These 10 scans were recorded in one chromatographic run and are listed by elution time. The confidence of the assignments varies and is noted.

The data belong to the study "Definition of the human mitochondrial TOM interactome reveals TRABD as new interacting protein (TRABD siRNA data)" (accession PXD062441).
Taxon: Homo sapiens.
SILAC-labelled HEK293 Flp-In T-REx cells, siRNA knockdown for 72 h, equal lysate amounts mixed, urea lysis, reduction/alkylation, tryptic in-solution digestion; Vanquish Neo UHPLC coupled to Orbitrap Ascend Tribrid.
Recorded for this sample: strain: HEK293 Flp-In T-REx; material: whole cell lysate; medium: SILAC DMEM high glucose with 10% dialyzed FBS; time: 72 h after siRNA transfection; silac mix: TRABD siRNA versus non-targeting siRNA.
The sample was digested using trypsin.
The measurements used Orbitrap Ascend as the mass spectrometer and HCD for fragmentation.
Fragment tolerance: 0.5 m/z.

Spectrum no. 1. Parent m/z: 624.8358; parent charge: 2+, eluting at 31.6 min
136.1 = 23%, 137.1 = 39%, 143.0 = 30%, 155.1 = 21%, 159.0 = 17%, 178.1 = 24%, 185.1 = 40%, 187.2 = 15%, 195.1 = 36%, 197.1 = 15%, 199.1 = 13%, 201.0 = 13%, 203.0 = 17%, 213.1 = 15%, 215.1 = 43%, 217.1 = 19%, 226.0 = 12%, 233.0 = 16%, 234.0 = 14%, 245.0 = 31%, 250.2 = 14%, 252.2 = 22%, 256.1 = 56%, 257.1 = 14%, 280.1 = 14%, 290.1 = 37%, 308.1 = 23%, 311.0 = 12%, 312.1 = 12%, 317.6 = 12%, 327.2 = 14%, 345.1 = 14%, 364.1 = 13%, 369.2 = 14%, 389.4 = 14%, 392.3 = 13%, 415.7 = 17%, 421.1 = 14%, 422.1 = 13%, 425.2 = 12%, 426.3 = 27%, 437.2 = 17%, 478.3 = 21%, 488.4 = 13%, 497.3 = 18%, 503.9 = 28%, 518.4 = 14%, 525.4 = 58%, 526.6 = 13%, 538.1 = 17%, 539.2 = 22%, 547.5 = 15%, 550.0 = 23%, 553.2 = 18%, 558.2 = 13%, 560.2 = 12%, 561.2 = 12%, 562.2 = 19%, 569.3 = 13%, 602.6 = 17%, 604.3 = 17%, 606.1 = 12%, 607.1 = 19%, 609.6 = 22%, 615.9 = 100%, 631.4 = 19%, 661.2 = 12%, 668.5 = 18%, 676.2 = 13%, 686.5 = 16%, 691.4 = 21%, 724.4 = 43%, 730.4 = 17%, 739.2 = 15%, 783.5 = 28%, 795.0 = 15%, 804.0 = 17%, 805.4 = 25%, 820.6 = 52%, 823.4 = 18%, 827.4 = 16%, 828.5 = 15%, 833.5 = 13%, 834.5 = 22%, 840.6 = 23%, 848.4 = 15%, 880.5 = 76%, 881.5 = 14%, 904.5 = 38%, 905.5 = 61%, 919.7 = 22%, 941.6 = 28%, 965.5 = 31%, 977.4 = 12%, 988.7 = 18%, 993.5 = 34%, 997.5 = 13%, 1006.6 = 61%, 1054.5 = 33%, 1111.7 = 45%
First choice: HGLTEADVGITK[Label:13C(6)15N(2)]
Reliability: 0.99
Competing matches: none found
PTMs: a heavy SILAC label on K12; Precursor error: -2.5 ppm; Order not shown by the fragments: E5-D7
Peak identities: 137.1 y1-H2O; 155.1 y1; 195.1 b2; 256.1 y2; 280.1 a3; 308.1 b3; 369.2 y3; 426.3 y4; 525.4 y5; 615.9 p-H2O²⁺; 724.4 b7; 823.4 b8; 840.6 y8; 880.5 b9; 881.5 b9+i; 941.6 y9; 993.5 b10; 1054.5 y10; 1111.7 y11

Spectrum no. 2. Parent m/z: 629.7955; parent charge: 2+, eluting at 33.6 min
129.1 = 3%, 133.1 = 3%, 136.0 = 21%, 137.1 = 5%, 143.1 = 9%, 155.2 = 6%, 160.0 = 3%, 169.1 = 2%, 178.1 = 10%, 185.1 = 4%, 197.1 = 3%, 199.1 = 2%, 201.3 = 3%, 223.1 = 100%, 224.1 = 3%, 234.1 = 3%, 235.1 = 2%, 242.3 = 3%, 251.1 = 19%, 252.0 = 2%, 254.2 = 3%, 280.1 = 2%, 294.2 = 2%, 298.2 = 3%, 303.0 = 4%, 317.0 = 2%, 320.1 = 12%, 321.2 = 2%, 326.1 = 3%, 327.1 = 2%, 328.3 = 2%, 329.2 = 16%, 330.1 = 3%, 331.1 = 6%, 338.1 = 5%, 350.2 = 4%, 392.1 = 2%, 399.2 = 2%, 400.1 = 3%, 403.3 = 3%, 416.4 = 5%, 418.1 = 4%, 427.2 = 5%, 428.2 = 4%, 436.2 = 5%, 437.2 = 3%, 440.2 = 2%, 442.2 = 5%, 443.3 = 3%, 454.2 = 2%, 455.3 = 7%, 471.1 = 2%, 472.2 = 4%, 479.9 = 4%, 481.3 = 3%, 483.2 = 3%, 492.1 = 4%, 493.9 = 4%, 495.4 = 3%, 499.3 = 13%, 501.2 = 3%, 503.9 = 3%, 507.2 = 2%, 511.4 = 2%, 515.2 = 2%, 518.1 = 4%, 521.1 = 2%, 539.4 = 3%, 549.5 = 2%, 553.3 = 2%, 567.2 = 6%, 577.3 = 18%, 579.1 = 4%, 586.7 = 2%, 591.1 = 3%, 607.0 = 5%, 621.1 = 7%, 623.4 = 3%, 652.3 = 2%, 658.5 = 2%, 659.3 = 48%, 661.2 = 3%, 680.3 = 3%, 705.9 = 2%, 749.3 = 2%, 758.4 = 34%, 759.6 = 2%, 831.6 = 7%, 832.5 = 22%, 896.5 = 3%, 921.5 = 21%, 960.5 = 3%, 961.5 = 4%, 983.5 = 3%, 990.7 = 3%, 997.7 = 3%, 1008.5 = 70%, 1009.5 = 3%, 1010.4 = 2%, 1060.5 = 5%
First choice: SYSYVC[Carbamidomethyl]GISSK[Label:13C(6)15N(2)]
Reliability: 0.99
Competing matches: none found
PTMs: carbamidomethylation on C6 and a heavy SILAC label on K11; Precursor error: -2.1 ppm; Order not shown by the fragments: S1-Y2, G7-I8
Peak identities: 136.0 immonium Y; 155.2 y1; 223.1 a2; 242.3 y2; 251.1 b2; 320.1 b3-H2O; 329.2 y3; 481.3 y5-H2O; 483.2 b4-H2O; 499.3 y5; 501.2 b4; 577.3 y10-H2O²⁺; 659.3 y6; 758.4 y7; 759.6 y7+i; 921.5 y8; 1008.5 y9; 1009.5 y9+i

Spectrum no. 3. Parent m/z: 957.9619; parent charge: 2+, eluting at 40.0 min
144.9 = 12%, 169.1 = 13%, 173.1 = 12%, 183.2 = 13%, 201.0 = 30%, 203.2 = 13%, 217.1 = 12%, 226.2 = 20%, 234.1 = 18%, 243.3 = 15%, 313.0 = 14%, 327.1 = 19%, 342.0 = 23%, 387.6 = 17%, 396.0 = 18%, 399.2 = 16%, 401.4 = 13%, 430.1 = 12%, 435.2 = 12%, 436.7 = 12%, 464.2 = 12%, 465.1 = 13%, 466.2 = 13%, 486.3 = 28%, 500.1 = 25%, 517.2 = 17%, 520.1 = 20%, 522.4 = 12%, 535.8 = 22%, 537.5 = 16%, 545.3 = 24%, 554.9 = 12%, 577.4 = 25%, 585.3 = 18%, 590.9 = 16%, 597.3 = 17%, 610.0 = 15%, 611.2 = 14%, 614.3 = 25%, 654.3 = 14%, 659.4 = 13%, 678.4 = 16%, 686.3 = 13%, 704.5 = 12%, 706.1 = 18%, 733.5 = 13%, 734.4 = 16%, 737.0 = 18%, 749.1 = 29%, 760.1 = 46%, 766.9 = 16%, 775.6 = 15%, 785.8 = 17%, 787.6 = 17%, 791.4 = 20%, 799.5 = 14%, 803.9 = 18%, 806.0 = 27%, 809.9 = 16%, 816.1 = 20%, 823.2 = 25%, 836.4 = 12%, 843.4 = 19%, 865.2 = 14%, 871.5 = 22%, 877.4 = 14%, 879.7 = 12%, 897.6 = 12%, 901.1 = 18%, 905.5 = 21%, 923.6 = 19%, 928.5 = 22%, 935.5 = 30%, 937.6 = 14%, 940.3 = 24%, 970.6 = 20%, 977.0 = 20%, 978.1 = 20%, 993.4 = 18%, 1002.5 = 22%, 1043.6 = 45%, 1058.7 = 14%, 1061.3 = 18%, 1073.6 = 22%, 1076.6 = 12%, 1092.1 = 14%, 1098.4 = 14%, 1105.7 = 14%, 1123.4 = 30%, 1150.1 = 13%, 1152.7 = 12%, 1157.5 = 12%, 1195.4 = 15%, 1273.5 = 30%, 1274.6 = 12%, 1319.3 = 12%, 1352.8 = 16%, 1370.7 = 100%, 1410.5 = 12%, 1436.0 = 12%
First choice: SLSEQPVMDTATATEQAK[Label:13C(6)15N(2)]
Reliability: 0.35
Competing matches: none found
Peak identities: 173.1 a2; 183.2 b2-H2O; 201.0 b2; 226.2 y2; 399.2 b4-H2O; 517.2 a5; 522.4 y10²⁺; 545.3 b5; 614.3 a6; 928.5 y9; 1043.6 y10; 1157.5 y11-NH3; 1273.5 y12; 1274.6 y12+i; 1370.7 y13

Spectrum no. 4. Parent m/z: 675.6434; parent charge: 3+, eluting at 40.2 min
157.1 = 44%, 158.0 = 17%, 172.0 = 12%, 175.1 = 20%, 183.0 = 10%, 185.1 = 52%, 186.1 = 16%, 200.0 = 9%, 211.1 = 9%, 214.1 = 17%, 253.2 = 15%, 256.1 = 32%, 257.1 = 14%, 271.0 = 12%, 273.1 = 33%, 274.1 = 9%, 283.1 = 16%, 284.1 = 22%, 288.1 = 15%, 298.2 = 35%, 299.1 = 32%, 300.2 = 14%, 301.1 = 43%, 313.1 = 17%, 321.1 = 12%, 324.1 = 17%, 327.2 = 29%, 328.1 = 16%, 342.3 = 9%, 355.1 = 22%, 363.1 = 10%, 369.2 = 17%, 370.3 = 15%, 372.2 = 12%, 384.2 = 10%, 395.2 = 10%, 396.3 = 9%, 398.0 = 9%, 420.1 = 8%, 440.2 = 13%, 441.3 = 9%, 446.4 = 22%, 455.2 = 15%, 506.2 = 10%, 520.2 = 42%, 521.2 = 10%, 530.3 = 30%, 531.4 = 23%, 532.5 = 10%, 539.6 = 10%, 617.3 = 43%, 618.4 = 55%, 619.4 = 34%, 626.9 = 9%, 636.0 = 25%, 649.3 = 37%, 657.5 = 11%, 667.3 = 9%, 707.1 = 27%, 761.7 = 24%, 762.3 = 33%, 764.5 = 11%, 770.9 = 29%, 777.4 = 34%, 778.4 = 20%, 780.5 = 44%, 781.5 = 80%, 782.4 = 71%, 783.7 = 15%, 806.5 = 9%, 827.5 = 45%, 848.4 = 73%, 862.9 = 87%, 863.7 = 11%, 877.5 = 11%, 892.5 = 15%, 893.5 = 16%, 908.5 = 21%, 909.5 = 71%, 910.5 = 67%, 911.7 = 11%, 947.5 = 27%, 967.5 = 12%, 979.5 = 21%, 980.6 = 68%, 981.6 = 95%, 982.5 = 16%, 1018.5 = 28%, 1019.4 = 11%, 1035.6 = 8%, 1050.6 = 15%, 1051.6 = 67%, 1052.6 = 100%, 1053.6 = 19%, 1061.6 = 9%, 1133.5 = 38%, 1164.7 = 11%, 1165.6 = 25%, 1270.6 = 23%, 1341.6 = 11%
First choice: [Carbamidomethyl]-NEAIQAAHDAVAQEGQC[Carbamidomethyl]R
Reliability: 0.75
Competing matches: none found
Peak identities: 157.1 y1-H2O; 172.0 b1; 175.1 y1; 273.1 a2; 283.1 b2-H2O; 284.1 b2-NH3; 301.1 b2; 355.1 b3-NH3; 372.2 b3; 520.2 y4; 521.2 y4+i; 636.0 y11²⁺; 649.3 y5; 707.1 y13²⁺; 770.9 y14²⁺; 777.4 y6; 778.4 y6+i; 827.5 y15²⁺; 848.4 y7; 862.9 y16²⁺; 892.5 b8; 947.5 y8; 1018.5 y9; 1019.4 y9+i; 1133.5 y10; 1270.6 y11; 1341.6 y12

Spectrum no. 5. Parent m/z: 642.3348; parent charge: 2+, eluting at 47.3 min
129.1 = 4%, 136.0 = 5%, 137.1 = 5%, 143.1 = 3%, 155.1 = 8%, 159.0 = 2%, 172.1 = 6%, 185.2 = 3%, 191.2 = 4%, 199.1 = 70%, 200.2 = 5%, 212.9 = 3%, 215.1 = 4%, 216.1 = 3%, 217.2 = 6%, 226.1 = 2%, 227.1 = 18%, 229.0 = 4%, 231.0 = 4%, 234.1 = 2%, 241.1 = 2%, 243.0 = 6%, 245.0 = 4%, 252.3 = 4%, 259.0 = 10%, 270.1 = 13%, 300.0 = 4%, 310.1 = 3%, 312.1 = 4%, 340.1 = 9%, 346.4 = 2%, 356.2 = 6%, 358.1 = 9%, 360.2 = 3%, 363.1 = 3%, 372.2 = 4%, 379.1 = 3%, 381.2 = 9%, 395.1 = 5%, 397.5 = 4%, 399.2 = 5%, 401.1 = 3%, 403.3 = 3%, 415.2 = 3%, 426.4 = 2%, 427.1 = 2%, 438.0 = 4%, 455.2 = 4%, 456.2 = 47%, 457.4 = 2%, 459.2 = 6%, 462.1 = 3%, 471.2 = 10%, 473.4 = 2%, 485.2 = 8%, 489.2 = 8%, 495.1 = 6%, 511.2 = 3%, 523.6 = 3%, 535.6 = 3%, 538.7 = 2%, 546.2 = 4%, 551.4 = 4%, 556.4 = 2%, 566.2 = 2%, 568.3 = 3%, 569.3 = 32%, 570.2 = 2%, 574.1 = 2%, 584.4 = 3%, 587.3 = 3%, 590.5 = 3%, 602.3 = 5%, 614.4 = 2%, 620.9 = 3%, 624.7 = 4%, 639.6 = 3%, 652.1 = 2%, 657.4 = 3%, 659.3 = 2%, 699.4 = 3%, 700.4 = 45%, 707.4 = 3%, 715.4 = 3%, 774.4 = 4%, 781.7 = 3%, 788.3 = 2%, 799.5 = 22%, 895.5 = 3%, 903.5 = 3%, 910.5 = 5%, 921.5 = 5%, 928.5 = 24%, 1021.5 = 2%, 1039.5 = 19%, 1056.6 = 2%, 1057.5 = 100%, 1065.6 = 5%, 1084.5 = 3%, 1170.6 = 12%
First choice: LIEEVMIGEDK[Label:13C(6)15N(2)]
Reliability: 0.99
Competing matches: none found
PTMs: a heavy SILAC label on K11; Precursor error: -1.5 ppm; Order not shown by the fragments: none
Peak identities: 137.1 y1-H2O; 155.1 y1; 199.1 a2; 227.1 b2; 270.1 y2; 356.2 b3; 381.2 y3-H2O; 399.2 y3; 456.2 y4; 485.2 b4; 551.4 y5-H2O; 569.3 y5; 570.2 y5+i; 584.4 b5; 700.4 y6; 715.4 b6; 799.5 y7; 910.5 y8-H2O; 928.5 y8; 1039.5 y9-H2O; 1057.5 y9; 1170.6 y10

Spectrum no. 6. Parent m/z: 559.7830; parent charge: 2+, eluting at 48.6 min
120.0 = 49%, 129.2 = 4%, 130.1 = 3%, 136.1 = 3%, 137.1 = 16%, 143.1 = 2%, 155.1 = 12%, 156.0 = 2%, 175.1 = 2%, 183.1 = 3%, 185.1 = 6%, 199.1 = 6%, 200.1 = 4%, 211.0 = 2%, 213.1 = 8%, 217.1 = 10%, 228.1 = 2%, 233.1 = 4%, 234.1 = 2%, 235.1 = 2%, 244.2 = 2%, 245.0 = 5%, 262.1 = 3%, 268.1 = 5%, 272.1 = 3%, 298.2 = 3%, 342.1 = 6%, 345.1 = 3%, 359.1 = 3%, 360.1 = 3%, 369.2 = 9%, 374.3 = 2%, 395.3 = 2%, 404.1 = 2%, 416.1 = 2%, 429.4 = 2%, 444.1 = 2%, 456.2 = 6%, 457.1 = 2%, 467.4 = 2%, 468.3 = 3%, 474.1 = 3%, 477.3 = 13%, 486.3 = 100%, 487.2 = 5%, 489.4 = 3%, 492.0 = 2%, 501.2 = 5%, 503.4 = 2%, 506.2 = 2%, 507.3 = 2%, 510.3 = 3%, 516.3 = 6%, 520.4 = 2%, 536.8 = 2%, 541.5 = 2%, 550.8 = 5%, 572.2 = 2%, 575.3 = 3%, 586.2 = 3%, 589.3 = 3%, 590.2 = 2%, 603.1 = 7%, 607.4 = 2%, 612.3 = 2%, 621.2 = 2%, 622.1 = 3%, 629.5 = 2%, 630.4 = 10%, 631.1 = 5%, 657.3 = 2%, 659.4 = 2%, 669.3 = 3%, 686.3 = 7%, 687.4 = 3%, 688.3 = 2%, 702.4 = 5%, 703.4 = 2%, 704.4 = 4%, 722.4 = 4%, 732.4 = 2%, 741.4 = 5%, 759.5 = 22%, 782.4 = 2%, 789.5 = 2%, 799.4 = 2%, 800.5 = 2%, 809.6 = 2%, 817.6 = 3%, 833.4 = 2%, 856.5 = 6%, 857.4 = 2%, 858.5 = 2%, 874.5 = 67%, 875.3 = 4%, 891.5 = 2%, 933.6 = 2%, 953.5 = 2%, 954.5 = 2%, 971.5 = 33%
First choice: FPDENFTLK[Label:13C(6)15N(2)]
Reliability: 0.99
Competing matches: none found
PTMs: a heavy SILAC label on K9; Precursor error: -1.9 ppm; Order not shown by the fragments: none
Peak identities: 137.1 y1-H2O; 155.1 y1; 217.1 a2; 245.0 b2; 268.1 y2; 342.1 b3-H2O; 369.2 y3; 477.3 y8-H2O²⁺; 486.3 y8²⁺; 516.3 y4; 586.2 b5-NH3; 603.1 b5; 612.3 y5-H2O; 630.4 y5; 741.4 y6-H2O; 759.5 y6; 856.5 y7-H2O; 874.5 y7; 875.3 y7+i; 953.5 y8-H2O; 954.5 y8-NH3; 971.5 y8

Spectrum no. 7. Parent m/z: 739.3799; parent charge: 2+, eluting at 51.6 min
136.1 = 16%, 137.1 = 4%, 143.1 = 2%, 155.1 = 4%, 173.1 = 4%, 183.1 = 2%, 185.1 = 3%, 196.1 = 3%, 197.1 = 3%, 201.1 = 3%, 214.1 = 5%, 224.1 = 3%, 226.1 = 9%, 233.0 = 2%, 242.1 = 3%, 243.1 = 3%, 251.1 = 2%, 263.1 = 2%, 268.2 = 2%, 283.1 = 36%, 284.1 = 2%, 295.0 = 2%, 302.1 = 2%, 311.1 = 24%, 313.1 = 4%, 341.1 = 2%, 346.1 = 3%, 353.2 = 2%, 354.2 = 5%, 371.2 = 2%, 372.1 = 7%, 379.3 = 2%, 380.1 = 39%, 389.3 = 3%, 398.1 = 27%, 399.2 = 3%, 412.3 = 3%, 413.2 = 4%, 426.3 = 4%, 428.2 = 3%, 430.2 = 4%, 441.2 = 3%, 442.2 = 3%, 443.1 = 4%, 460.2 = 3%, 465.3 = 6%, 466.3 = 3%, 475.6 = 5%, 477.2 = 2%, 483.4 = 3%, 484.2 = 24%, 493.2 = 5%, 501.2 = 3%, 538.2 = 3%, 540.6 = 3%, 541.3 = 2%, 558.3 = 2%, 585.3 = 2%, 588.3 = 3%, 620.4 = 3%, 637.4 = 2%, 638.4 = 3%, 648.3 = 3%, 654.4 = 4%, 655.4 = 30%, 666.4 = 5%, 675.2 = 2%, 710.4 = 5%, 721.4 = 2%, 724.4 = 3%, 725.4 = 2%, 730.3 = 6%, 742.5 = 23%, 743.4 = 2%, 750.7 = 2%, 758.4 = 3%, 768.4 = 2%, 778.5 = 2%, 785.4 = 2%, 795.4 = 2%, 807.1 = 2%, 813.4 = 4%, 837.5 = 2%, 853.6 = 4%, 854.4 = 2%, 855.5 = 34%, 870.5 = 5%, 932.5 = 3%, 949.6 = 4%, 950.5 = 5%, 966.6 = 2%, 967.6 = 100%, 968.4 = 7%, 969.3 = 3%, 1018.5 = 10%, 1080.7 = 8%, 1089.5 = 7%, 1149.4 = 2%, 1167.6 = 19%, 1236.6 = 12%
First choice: FYSLPQSPQQFK[Label:13C(6)15N(2)]
Reliability: 0.99
Competing matches: none found
PTMs: a heavy SILAC label on K12; Precursor error: -2.7 ppm; Order not shown by the fragments: F1-Y2, Q10-F11
Peak identities: 136.1 immonium Y; 155.1 y1; 283.1 a2; 311.1 b2; 380.1 b3-H2O; 398.1 b3; 399.2 b3+i; 412.3 y3-H2O; 430.2 y3; 483.4 a4; 484.2 y8²⁺; 493.2 b4-H2O; 558.3 y4; 637.4 y5-H2O; 638.4 y5-NH3; 655.4 y5; 724.4 y6-H2O; 742.5 y6; 743.4 y6+i; 795.4 a7; 870.5 y7; 949.6 y8-H2O; 950.5 y8-NH3; 967.6 y8; 1080.7 y9; 1167.6 y10

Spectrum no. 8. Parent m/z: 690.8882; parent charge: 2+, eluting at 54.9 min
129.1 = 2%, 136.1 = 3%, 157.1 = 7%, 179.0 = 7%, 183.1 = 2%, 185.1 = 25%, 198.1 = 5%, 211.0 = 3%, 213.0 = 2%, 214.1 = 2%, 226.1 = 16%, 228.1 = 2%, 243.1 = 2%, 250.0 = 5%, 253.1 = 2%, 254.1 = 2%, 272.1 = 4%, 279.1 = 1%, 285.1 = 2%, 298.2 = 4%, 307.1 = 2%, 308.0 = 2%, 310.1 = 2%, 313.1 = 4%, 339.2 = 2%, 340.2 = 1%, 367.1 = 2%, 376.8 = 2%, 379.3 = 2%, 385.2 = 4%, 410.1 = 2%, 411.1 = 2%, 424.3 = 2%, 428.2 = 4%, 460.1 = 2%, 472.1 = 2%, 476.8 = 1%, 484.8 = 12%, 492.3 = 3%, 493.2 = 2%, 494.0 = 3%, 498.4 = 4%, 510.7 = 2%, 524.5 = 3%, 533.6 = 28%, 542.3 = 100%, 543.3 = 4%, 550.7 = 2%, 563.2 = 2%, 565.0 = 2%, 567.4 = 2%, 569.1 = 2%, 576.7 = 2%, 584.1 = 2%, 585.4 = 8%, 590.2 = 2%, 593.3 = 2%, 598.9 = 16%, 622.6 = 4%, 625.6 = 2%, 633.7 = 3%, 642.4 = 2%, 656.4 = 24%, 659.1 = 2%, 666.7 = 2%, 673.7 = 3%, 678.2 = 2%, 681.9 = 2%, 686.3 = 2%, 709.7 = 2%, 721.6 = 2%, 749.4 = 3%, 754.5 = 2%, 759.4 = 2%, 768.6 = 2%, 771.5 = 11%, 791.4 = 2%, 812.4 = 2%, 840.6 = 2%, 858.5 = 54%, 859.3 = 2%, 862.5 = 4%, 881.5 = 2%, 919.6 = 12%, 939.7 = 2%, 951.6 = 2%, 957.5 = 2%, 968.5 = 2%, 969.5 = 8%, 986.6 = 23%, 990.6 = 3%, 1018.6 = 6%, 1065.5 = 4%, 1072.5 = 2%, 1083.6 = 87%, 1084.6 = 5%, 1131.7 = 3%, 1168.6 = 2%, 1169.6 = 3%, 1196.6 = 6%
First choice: LALPQSDASLLSR[Label:13C(6)15N(4)]
Reliability: 0.99
Competing matches: none found
PTMs: a heavy SILAC label on R13; Precursor error: -2.1 ppm; Order not shown by the fragments: L1-A2, S12-R13
Peak identities: 157.1 a2; 185.1 y1 or b2; 272.1 y2; 298.2 b3; 385.2 y3; 484.8 y9-H2O²⁺; 498.4 y4; 533.6 y10-H2O²⁺; 542.3 y10²⁺; 585.4 y5; 598.9 y11²⁺; 656.4 y6; 681.9 p-H2O²⁺; 771.5 y7; 858.5 y8; 969.5 y9-NH3; 986.6 y9; 1065.5 y10-H2O; 1083.6 y10; 1084.6 y10+i; 1168.6 a12

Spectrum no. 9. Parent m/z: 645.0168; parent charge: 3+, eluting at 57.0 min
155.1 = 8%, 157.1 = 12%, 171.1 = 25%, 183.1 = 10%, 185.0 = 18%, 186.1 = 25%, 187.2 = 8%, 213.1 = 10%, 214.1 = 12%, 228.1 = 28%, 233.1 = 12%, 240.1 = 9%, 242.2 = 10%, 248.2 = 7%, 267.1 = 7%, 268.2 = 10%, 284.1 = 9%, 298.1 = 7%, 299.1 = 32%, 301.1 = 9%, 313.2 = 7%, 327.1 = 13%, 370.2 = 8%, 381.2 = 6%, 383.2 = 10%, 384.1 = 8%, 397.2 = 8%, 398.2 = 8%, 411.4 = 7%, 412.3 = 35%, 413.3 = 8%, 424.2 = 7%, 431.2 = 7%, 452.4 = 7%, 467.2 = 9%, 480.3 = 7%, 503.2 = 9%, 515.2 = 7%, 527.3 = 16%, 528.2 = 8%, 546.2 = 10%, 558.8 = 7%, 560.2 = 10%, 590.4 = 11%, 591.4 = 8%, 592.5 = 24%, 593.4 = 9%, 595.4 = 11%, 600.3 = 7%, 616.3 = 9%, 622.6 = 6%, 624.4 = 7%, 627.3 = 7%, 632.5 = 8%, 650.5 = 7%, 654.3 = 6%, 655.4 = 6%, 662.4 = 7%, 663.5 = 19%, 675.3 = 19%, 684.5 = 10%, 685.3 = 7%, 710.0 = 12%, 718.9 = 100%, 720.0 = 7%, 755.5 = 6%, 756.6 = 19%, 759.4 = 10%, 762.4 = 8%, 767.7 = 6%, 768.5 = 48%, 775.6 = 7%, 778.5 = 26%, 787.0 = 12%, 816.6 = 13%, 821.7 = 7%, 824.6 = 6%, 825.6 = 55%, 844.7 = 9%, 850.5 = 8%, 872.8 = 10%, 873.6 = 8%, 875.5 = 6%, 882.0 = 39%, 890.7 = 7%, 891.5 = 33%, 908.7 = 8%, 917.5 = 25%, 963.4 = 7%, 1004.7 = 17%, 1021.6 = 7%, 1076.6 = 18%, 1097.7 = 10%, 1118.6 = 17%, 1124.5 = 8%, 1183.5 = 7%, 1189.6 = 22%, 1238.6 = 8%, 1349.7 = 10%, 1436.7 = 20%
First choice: VALNVSC[Carbamidomethyl]ANLLDK[Label:13C(6)15N(2)]DIGSK[Label:13C(6)15N(2)]
Reliability: 0.99
Competing matches: none found
PTMs: carbamidomethylation on C7, a heavy SILAC label on K13 and a heavy SILAC label on K18; Precursor error: -1.8 ppm; Order not shown by the fragments: none
Peak identities: 155.1 y1; 171.1 b2; 242.2 y2; 284.1 b3; 299.1 y3; 370.2 a4; 381.2 b4-NH3; 398.2 b4; 412.3 y4; 413.3 y4+i; 480.3 b5-NH3; 503.2 y9²⁺; 527.3 y5; 560.2 y10²⁺; 595.4 y11²⁺; 663.5 y6; 675.3 y12²⁺; 710.0 y13-H2O²⁺; 718.9 y13²⁺; 759.4 y14-H2O²⁺; 768.5 y14²⁺; 778.5 y7; 816.6 y15-H2O²⁺; 825.6 y15²⁺; 882.0 y16²⁺; 891.5 y8; 917.5 y17²⁺; 1004.7 y9; 1118.6 y10; 1189.6 y11; 1349.7 y12; 1436.7 y13

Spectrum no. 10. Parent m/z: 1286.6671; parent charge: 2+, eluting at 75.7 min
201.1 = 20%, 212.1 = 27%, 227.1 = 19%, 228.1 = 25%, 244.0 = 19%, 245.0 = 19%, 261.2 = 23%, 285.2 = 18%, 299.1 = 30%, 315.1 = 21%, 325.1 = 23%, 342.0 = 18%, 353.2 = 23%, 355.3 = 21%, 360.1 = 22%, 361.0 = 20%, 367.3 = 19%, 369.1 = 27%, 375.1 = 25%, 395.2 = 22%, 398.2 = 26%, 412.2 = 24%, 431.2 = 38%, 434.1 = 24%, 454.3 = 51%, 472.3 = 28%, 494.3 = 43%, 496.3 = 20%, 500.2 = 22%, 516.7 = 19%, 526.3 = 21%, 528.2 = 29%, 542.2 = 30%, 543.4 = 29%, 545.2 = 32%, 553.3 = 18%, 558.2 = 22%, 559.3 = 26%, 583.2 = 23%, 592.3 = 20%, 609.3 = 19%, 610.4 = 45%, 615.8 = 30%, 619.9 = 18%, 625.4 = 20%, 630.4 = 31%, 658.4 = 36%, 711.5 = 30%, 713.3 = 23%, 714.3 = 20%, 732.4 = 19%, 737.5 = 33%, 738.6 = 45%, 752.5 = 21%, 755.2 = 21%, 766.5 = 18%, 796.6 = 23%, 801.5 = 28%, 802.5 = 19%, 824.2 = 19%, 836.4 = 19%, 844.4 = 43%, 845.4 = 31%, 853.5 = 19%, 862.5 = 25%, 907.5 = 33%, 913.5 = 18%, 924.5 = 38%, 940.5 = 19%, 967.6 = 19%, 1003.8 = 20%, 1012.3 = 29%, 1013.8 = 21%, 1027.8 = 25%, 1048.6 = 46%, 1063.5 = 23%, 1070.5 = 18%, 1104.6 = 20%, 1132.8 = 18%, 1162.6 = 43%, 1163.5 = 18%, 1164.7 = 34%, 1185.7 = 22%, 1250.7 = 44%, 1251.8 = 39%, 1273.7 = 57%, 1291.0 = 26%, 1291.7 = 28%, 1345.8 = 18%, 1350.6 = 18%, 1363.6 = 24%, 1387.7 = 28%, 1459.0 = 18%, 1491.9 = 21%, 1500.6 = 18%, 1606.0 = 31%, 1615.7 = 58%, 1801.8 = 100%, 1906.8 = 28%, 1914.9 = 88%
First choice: IFVQGIIWDINSFDQWGVELGK[Label:13C(6)15N(2)]
Reliability: 0.99
Competing matches: none found
PTMs: a heavy SILAC label on K22; Precursor error: -2.2 ppm; Order not shown by the fragments: I1-F2, Q4-G5, S12-D14, G21-K22
Peak identities: 212.1 y2; 261.2 b2; 325.1 y3; 360.1 b3; 454.3 y4; 528.2 b5-NH3; 545.2 b5; 553.3 y5; 592.3 y6-H2O; 610.4 y6; 630.4 a6; 658.4 b6; 796.6 y7; 924.5 y8; 940.5 b8-NH3; 1185.7 b10; 1273.7 y11; 1387.7 y12; 1500.6 y13; 1615.7 y14; 1801.8 y15; 1914.9 y16